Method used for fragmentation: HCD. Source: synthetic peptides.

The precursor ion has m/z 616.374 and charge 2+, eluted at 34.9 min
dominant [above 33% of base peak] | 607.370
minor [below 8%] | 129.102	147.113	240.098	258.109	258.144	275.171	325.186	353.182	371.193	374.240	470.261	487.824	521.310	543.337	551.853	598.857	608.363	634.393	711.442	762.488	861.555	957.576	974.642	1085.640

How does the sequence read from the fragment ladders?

With m/z 616.374 and charge 2+, the precursor has a neutral mass of 1230.733 Da.

y series, C-terminal end first, starting from the mass of water plus a proton (19.018):
y1 147.113: +128.095 = K
y2 275.171: +128.058 = Q
y3 374.240: +99.069 = V
y4 521.310: +147.070 = F
y5 634.393: +113.083 = L/I
y6 762.488: +128.095 = K
y7 861.555: +99.067 = V
y8 974.642: +113.087 = L/I
Mass difference, last y ion to MH+: 257.10 = perhaps A + W, or C(+57.02) + P, or E + Q (order unknown)

The b ions, taken from the N-terminus, build up from a proton (1.007):
b2 258.109: +257.102 = perhaps A + W, or C(+57.02) + P, or E + Q (order unknown)
b3 371.193: +113.084 = L/I
b4 470.261: +99.068 = V
b6 711.442: +241.181 = perhaps K + L/I (order unknown)
b8 957.576: +246.134 = perhaps F + V (order unknown)
b9 1085.640: +128.064 = Q
Taking water and the last b ion from MH+ leaves 128.09 = K

Putting the steps together: (257.102 Da)LVKLFVQK. This is not a full sequence. Each L may be isoleucine.

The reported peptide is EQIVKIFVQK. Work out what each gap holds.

The gap of 257.102 is EQ, calculated 257.101.
Total: 1230.734 Da calculated, 1230.733 Da from the precursor.

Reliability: secure, 99%
What each peak is:
mz,ion
129.102,y1-H2O
147.113,y1
240.098,b2-H2O
258.109,b2
258.144,y2-NH3
275.171,y2
353.182,b3-H2O
371.193,b3
374.240,y3
470.261,b4
487.824,y8(2+)
521.310,y4
543.337,y9-NH3(2+)
551.853,y9(2+)
607.370,prec-H2O(2+)
634.393,y5
711.442,b6
762.488,y6
861.555,y7
957.576,b8
974.642,y8
1085.640,b9